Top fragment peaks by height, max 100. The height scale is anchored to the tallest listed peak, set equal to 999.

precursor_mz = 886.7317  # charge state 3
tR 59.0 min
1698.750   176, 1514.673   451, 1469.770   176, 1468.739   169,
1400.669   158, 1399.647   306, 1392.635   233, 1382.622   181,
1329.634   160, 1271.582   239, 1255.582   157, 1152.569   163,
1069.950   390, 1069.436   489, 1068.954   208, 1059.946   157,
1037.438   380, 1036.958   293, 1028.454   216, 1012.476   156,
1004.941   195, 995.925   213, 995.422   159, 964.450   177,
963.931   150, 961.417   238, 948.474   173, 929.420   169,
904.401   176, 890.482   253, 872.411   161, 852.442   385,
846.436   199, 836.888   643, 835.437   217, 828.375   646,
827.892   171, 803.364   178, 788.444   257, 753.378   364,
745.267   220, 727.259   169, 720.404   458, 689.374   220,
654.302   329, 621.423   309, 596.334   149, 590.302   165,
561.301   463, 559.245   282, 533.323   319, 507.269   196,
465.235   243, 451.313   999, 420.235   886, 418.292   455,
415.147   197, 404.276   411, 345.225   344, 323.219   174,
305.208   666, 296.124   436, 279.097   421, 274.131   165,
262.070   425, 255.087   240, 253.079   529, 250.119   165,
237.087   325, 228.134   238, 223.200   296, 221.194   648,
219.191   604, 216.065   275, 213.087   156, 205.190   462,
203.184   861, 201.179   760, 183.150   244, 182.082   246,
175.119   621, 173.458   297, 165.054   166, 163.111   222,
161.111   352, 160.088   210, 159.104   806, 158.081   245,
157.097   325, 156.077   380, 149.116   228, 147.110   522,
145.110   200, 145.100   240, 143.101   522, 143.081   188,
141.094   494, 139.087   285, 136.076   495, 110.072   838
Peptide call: (+304.21)-DSM(+15.99)VVC(+57.02)WGHPDSDGGSEIINY
Est. probability: 99%
Modified residues: an iTRAQ 8-plex tag on the N-terminus, oxidation on M3 and carbamidomethylation on C6
Theoretical neutral mass: 2657.1681 Da
Share of listed intensity explained: 21%
Measured neutral mass: 2657.173 Da
Fragment ions:
ion	m/z
y1	182.082
y2	296.124
b1	420.235
b2	507.269
b3	654.302
b4	753.378
b5	852.442
b6	1012.476
b8	1255.582
b9	1392.635
b17^2	1068.954
y2-NH3	279.097
y10-NH3	1037.438
b4-CH4SO	689.374
b5-CH4SO	788.444
b6-CH4SO	948.474
b16-H2O^2	995.422
b17-H2O^2	1059.946
H immonium	110.072
Y immonium	136.076
b16-H2O^2 13C	995.925

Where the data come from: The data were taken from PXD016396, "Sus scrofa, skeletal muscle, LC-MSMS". Species of origin: Sus scrofa domesticus. Conditions of this sample: run type: fraction series; strain: Duroc x Landrace x Large White crossbred; material: longissimus dorsi skeletal muscle; multiplexed diets: control (1.31% lysine), lysine deficiency (0.83% lysine), lysine rescue, pooled reference; fraction: 8. Proteins were proteolysed with trypsin. MS instrument: Orbitrap Fusion | fragmentation: HCD.